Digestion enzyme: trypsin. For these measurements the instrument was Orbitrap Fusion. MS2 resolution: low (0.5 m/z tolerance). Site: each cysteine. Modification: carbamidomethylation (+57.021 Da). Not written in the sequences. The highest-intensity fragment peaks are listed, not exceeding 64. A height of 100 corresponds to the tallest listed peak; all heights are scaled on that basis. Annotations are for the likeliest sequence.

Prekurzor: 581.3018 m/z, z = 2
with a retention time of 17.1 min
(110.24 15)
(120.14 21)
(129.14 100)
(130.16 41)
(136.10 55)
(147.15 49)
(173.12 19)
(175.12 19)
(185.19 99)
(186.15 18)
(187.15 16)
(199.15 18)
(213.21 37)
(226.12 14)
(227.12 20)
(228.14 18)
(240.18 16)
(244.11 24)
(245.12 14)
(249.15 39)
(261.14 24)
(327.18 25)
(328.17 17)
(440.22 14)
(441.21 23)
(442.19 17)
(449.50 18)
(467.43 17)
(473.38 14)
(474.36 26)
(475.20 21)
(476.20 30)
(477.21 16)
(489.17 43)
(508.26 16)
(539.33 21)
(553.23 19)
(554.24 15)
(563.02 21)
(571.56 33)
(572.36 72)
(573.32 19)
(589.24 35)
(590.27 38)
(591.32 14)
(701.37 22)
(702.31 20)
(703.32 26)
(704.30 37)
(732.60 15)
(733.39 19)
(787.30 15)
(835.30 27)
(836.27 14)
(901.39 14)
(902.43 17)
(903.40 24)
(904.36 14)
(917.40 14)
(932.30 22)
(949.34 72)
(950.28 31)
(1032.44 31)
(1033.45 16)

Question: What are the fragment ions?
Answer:
129.14,y1-H2O
147.15,y1
185.19,a2
213.21,b2
327.18,b3
440.22,b4-H2O
441.21,b4-NH3
572.36,precursor-H2O++
590.27,y5
591.32,y5 iso1
704.30,y6
835.30,y7
836.27,y7 iso1
902.43,b8
949.34,y8
950.28,y8 iso1

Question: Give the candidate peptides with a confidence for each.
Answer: VLNMNDNTLK - near certain

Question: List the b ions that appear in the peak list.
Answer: b2, b3 and b8.

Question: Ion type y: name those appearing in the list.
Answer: y1, y5, y6, y7 and y8.

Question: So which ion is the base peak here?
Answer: The ion y1-H2O gives the peak at m/z 129.14; it corresponds to the last residue (K), charge 1+ after loss of water.